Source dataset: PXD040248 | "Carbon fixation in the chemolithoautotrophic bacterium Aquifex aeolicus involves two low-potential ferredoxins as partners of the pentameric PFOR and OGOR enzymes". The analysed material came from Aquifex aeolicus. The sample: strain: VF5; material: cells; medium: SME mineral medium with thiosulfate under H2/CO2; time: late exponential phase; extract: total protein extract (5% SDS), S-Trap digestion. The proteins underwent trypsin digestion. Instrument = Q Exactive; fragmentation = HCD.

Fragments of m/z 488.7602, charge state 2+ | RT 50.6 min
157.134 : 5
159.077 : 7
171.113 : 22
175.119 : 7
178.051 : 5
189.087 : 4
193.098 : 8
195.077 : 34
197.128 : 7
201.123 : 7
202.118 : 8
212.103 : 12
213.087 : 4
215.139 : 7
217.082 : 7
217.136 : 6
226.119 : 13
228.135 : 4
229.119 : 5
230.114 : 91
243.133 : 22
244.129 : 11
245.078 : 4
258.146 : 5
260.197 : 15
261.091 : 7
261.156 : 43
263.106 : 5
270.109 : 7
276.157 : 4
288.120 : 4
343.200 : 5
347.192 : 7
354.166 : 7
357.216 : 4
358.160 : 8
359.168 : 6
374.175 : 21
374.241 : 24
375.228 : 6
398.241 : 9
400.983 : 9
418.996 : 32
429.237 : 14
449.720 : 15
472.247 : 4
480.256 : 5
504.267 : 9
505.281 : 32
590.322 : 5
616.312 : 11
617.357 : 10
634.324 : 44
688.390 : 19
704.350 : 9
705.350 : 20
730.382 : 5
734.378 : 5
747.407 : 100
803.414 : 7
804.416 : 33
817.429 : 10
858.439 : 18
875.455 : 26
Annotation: 261.156 (y2) | 374.241 (y3) | 505.281 (y4) | 634.324 (y5) | 747.407 (y6) | 230.114 (b2) | 343.200 (b3) | 472.247 (b4) | 244.129 (y2-NH3) | 357.216 (y3-NH3) | 616.312 (y5-H2O) | 730.382 (y6-NH3) | 858.439 (y7-NH3) | 429.237 (y7-H2O++) | 212.103 (b2-H2O) | 213.087 (b2-NH3) | 202.118 (a2) | 215.139 (int(IE-CO)) | 228.135 (int(LN)) | 243.133 (int(IE)) | 261.091 (int(EM)) | 374.175 (int(IEM))
Best candidate: TQIEMLNK
Est. probability: 0.99
Could also be: -
Mods: none
Molecular formula: C41H73N11O14S
Mass error: -0.1 ppm
Matched intensity: 53%
Cleavages seen: 5 of 7
From protein: DNA-directed RNA polymerase subunit beta (rpoB, O67762)
Measured neutral mass: 975.506 Da
Residues the ladder does not order: T1-Q2, N7-K8